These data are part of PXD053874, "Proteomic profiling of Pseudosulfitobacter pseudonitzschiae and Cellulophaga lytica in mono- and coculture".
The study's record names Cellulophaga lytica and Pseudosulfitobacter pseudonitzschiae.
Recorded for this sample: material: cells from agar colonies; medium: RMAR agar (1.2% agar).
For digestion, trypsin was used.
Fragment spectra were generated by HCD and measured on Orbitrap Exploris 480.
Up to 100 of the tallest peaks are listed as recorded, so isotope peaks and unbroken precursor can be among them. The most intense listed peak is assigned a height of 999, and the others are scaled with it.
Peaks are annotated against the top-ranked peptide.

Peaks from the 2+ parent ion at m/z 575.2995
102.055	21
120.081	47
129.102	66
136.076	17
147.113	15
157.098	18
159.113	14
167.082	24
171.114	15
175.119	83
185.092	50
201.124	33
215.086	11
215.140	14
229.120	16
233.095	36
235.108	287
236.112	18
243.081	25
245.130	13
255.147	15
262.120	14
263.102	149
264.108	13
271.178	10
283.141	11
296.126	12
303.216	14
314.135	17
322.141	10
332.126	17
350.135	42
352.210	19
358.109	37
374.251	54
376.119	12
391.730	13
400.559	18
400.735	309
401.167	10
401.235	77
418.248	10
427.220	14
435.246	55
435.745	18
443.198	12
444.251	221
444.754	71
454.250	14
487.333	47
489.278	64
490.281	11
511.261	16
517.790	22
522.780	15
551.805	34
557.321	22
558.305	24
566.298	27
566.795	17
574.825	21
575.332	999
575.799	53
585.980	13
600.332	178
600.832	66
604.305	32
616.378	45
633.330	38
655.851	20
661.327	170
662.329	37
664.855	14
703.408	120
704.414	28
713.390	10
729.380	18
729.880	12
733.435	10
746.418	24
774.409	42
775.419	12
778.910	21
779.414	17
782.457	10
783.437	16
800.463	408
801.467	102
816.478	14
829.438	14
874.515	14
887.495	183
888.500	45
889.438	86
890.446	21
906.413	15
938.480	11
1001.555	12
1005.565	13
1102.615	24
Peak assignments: immonium E = 102.055, immonium F = 120.081, internal SP-CO = 157.098, internal SP-H2O = 167.082, y1 = 175.119, internal SP = 185.092, a2 = 235.108, a2 13C = 236.112, b2 = 263.102, b2 13C = 264.108, internal PSE-H2O = 296.126, y2 = 303.216, internal PSE = 314.135, a3 = 322.141, b3-H2O = 332.126, b3 = 350.135, y6^2 = 352.210, y3 = 374.251, y7-H2O^2 = 391.730, y7^2 = 400.735, internal SPSE = 401.167, y7^2 13C = 401.235, internal PSEI = 427.220, y8-H2O^2 = 435.246, y8-H2O^2 13C = 435.745, y8^2 = 444.251, y8^2 13C = 444.754, y4 = 487.333, y9^2 = 517.790, precursor-H2O^2 = 566.298, precursor-H2O^2 13C = 566.795, y5 = 616.378, y6 = 703.408, y6 13C = 704.414, y7-H2O = 782.457, y7-NH3 = 783.437, y7 = 800.463, y7 13C = 801.467, y8 = 887.495, y8 13C = 888.500
Peptide: DFSPSEIAKR (0.99)
PTMs: none | Chemical formula: C50H80N14O17 | Share of listed intensity explained: 51% | Backbone bonds with an ion: 9 of 9 | Species: Cellulophaga lytica | Neutral mass: 1148.584 Da | Residues the ladder does not order: none
Further peaks fit a co-eluting peptide: EMDLGDGSAVR/2 at m/z 575.27, with b3 = 376.119, y5 = 489.278, y6 = 604.305, y7 = 661.327, y8 = 774.409, y9 = 889.438